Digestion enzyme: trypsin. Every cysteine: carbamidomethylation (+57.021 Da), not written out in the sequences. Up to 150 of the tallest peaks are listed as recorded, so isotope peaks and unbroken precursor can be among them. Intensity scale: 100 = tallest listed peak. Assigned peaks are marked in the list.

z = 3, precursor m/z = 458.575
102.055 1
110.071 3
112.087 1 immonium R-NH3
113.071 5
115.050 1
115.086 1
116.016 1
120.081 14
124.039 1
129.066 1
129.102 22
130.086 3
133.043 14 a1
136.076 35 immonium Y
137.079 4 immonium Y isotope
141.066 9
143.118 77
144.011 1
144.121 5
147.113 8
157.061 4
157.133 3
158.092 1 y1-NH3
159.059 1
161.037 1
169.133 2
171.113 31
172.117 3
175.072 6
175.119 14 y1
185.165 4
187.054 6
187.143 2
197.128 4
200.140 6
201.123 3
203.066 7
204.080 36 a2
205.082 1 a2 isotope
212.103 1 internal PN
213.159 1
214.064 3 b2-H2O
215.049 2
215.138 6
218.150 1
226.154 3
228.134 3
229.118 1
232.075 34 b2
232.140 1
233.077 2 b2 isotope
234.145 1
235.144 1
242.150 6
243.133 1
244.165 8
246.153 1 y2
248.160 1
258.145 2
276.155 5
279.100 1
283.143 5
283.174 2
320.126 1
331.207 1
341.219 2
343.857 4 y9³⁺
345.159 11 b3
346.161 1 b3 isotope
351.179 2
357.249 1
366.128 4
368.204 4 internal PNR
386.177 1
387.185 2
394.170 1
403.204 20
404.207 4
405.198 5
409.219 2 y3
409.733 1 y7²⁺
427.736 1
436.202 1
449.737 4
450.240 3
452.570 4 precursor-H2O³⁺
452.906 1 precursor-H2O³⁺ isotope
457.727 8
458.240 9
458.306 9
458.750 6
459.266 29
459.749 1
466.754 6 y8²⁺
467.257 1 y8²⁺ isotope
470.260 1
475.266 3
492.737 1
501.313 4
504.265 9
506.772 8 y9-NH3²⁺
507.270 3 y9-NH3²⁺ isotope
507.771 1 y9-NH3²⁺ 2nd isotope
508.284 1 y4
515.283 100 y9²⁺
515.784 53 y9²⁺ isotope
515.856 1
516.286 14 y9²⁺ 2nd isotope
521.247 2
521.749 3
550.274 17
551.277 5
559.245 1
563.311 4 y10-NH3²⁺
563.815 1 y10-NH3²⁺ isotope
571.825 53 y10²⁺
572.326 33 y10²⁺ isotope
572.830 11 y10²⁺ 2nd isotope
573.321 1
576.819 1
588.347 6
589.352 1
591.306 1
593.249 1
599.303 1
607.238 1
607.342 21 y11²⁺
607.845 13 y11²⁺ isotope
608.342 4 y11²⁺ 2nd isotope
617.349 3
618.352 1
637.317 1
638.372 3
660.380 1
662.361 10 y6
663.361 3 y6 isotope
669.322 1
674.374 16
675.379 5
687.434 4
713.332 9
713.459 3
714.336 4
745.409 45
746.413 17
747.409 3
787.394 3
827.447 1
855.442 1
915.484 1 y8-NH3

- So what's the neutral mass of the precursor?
  Neutral mass: 1372.703 Da; formula: (m/z − 1.00728) × 3.

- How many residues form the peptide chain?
  A total of 12 residues.

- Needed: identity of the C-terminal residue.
  Arginine, R.

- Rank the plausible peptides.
  CALPNRPGVYAR
Certainty: 99%
Alternative assignments: -